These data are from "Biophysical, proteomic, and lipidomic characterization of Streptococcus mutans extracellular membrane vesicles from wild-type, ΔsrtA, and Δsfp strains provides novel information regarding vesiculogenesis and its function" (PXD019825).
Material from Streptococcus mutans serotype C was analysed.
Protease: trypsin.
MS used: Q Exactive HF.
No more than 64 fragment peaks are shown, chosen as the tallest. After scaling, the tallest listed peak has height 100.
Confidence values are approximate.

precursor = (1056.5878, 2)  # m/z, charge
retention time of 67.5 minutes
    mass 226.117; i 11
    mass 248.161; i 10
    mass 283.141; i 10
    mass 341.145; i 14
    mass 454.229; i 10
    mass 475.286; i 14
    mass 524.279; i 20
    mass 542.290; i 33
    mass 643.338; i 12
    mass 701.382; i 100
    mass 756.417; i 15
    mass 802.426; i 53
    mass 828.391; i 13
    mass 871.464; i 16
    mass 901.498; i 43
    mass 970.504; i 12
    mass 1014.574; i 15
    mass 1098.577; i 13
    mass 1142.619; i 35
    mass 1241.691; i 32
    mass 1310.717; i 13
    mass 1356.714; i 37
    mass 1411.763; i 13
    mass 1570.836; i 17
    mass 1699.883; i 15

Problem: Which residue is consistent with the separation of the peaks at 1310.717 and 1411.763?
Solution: The residue matching the gap of 101.046 is threonine (T), residue mass 101.048.

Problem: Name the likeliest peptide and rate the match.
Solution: LGNKETLDVQIVTPENITK
Posterior probability: 90%

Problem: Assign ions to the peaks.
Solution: y2 248.161, y4 475.286, y6 701.382, y7 802.426, y8 901.498, y9 1014.574, y10 1142.619, y11 1241.691, y12 1356.714, y14 1570.836, y15 1699.883, b5 542.290, b6 643.338, b7 756.417, b8 871.464, b9 970.504, b10 1098.577, b12 1310.717, b13 1411.763, b5-H2O 524.279, internal-PEN 341.145, internal-PENI 454.229

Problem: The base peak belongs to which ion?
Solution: At m/z 701.382: y6, corresponding to the last 6 residues (PENITK), charge 1+.